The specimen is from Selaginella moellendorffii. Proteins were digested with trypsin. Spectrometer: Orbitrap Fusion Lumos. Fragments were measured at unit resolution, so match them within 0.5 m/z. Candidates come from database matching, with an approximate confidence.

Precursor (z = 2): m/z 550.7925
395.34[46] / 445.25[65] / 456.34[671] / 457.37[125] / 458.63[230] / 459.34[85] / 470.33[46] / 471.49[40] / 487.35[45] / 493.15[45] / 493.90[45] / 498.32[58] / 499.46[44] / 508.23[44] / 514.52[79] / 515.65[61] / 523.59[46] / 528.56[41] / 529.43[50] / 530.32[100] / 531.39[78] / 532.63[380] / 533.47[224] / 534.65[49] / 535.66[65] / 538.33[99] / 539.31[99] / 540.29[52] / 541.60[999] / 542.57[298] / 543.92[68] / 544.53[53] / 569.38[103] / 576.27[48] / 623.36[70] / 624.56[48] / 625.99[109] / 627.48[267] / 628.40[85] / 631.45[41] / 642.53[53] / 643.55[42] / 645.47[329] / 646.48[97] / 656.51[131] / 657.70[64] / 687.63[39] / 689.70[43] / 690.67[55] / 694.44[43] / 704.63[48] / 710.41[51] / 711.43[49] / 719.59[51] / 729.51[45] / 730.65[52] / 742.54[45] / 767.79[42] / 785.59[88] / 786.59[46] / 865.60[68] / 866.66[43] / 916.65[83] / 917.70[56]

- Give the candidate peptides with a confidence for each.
  ALMESIPSPR (very strong)

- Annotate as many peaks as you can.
  b4 = 445.25, y4 = 456.34, y4 M+1 = 457.37, b5 = 532.63, prec-H2O++ = 541.60, y5 = 569.38, b6-H2O = 627.48, b6-H2O M+1 = 628.40, b6 = 645.47, b6 M+1 = 646.48, y6 = 656.51, y6 M+1 = 657.70, b7 = 742.54, y7 = 785.59, y7 M+1 = 786.59, y8 = 916.65, y8 M+1 = 917.70

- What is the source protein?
  Glycosyltransferase (SELMODRAFT_144881, D8R9K4), residues 55 to 64.

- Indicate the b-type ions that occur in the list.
  b4, b5, b6 and b7.